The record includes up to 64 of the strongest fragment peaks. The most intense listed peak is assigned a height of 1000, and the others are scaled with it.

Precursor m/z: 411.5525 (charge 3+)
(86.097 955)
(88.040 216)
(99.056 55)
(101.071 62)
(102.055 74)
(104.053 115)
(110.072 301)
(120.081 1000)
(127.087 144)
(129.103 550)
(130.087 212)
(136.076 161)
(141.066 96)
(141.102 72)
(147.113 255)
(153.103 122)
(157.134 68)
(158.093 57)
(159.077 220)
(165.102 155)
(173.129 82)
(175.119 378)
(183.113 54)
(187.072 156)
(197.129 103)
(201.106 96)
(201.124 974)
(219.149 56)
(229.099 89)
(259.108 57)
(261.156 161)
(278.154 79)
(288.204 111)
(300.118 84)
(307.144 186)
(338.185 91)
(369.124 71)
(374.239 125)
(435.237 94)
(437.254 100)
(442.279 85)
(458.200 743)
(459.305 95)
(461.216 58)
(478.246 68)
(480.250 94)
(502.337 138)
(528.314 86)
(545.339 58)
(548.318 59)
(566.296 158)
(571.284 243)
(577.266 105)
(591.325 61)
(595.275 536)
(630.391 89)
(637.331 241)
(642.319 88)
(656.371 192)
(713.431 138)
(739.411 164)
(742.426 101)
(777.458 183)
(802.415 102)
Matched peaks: 147.113 [y1+ +K], 307.144 [y2+ +C(+57.02)], 478.246 [y3+ +K(+43.01)], 591.325 [y4+ +L], 458.200 [b4+], 571.284 [b5+ +I], 642.319 [b6+ +A], 129.103 [y1-H2O+], 130.087 [y1-NH3+], 461.216 [y3-NH3+], 86.097 [Imm-L/I], 88.040 [Imm-D]
Proposed sequence: RADDIALK(+43.01)C(+57.02)K
Certainty: 90%
Modifications: carbamylation on K8 and carbamidomethylation on C9; Theoretical neutral mass: 1231.6343 Da; Error: +1.1 ppm; Intensity explained: 30%; Bonds covered: 6 of 9; Order not fixed by the main ion series: R1-D4

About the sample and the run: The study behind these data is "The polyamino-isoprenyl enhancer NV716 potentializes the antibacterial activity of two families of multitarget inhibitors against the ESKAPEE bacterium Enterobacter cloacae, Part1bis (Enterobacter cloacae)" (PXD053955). Sample source (organism): Enterobacter cloacae. Sample conditions: strain: ATCC 23355; material: cell lysate; extract: streptavidin enrichment of click-labelled proteins. The proteins were cleaved with trypsin. Instrument = Q Exactive Plus. These are deconvoluted peaks, so an ion of higher charge, the precursor included, can appear at its 1+ m/z.